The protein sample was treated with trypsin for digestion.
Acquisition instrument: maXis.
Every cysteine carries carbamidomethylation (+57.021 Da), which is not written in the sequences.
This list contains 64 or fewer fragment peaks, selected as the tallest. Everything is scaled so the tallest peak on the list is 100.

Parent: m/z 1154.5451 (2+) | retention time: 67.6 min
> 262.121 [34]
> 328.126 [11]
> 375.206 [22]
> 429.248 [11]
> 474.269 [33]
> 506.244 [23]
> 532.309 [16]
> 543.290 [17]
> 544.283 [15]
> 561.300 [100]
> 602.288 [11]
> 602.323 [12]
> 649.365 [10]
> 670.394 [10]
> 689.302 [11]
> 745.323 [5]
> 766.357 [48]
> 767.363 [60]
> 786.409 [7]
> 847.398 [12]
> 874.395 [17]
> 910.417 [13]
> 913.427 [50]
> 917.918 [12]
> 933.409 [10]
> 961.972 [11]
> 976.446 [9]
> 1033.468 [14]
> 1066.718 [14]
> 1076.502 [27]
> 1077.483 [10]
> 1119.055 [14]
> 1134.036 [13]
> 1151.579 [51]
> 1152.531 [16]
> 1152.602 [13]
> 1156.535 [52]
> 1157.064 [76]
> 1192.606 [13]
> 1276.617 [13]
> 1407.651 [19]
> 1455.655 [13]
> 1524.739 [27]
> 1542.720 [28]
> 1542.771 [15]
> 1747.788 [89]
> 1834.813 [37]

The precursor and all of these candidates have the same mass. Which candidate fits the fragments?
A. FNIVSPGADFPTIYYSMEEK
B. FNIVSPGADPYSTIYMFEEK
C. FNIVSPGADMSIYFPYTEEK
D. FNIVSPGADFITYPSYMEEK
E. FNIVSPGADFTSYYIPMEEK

C, i.e. FNIVSPGADMSIYFPYTEEK. Matched b and y fragment ions: 10 for A, 10 for B, 16 for C, 10 for D and 10 for E.

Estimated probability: 99%
Peak identities: b5 = 561.300 | y15 = 1747.788 | y7 = 913.427 | y6 = 766.357 | y16 = 1834.813 | b2 = 262.121 | b4 = 474.269 | b14 = 1542.720 | b14-18 = 1524.739 | y8 = 1076.502 | y4 = 506.244 | b3 = 375.206 | y11 = 1407.651 | b5-18 = 543.290 | y15^2+ = 874.395 | b5-17 = 544.283 | y10 = 1276.617 | y16^2+ = 917.918 | b8 = 786.409